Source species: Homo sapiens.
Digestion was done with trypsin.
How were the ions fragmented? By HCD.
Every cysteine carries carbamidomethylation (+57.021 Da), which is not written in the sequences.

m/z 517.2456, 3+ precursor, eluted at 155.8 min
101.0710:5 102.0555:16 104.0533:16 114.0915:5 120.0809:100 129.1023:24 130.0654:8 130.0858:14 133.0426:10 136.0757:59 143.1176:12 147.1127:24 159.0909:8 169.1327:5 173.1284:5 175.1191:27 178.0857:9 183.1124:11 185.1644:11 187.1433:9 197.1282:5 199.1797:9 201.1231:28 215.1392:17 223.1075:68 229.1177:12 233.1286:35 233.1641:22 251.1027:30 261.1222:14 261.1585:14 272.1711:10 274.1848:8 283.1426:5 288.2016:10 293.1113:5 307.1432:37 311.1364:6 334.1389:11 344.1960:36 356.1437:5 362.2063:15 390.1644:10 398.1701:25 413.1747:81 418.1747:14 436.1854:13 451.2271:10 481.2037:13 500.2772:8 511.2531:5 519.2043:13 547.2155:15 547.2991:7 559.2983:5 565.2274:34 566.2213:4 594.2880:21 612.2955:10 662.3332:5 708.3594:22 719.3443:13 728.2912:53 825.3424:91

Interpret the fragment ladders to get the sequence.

From precursor m/z 517.2456 and charge 3+, the neutral mass comes to 1548.715 Da.

From the C-terminus, the y series, with water plus one proton (19.018) as its origin:
y1 147.1127: +128.0949 = K
y2 307.1432: +160.0305 = C(+57.02)
y3 436.1854: +129.0422 = E
y4 565.2274: +129.0420 = E
y5 728.2912: +163.0638 = Y
y6 825.3424: +97.0512 = P
The whole peptide (MH+) lies 724.38 above the last y ion, matching an unassigned stretch

With a proton (1.007) as the starting point, the b ladder from the N-terminus reads:
b2 251.1027: +250.0954 = possibly S + Y
b3 398.1701: +147.0674 = F
b4 511.2531: +113.0830 = L/I
b5 612.2955: +101.0424 = T

Joining the ladders at b 612.2955 and y 825.3424: 113.09 = L/I

These steps get as far as [gap 250.0954]FLTLPYEECK, leaving the gaps open. L is written for L/I.

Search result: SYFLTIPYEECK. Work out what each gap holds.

Gap 250.0954 -> SY (250.095)
The whole peptide comes to 1548.717 Da, against 1548.715 measured.

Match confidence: 0.99
Peaks accounted for:
120.0809: Imm-F
825.3424: y6
413.1747: y6²⁺
223.1075: a2
136.0757: Imm-Y
728.2912: y5
307.1432: y2
344.1960: FLT-H2O internal
233.1286: PY-CO internal
565.2274: y4
251.1027: b2
398.1701: b3
129.1023: y1-H2O
147.1127: y1
233.1641: FL-CO internal
594.2880: b5-H2O
215.1392: LT internal
102.0555: Imm-E
547.2155: y4-H2O
362.2063: FLT internal
261.1585: FL internal
130.0858: y1-NH3
261.1222: PY internal
418.1747: y3-H2O
436.1854: y3
519.2043: PYEE internal
390.1644: PYE internal
612.2955: b5
133.0426: Imm-C(cam)
187.1433: LT-CO internal
311.1364: YF internal
197.1282: LT-H2O internal
283.1426: YF-CO internal
511.2531: b4
293.1113: YE internal